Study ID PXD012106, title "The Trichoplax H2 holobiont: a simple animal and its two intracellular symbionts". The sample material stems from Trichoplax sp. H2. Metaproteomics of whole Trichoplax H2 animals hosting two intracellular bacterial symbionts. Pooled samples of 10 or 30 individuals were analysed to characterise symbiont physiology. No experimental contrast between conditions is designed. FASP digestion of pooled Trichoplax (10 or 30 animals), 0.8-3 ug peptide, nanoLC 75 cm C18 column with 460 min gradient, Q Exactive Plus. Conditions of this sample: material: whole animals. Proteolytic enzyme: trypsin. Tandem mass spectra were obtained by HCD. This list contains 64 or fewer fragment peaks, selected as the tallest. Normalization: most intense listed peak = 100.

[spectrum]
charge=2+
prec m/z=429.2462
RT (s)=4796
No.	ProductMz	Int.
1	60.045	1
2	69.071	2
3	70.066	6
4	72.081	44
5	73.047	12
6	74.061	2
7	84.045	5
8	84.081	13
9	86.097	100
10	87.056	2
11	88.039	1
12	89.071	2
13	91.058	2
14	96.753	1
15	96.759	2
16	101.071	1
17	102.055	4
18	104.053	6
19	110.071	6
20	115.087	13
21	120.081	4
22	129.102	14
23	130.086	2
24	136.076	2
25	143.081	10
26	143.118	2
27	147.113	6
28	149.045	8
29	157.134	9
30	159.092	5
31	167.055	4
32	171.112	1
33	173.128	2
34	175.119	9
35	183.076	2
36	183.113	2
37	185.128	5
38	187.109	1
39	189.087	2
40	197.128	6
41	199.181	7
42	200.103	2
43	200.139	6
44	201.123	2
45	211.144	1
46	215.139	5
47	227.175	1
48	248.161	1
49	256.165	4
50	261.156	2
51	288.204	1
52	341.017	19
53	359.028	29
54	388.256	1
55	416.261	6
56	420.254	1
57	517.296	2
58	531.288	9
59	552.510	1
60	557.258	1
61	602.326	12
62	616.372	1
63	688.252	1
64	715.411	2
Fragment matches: 84.045 -> imm Q-NH3 | 86.097 -> imm L/I | 88.039 -> imm D | 101.071 -> imm Q | 115.087 -> a2+ | 143.081 -> b2+ | 175.119 -> y1+ | 256.165 -> b3+ | 416.261 -> y3+ | 531.288 -> y4+ | 602.326 -> y5+ | 715.411 -> y6+
Plausible peptides:
1. AAIADLQR [very strong, 98%]
Elemental formula: C36H64N12O12
Calculated monoisotopic mass: 856.4767 Da
Explained intensity: 39%
Bond coverage: 5 of 7
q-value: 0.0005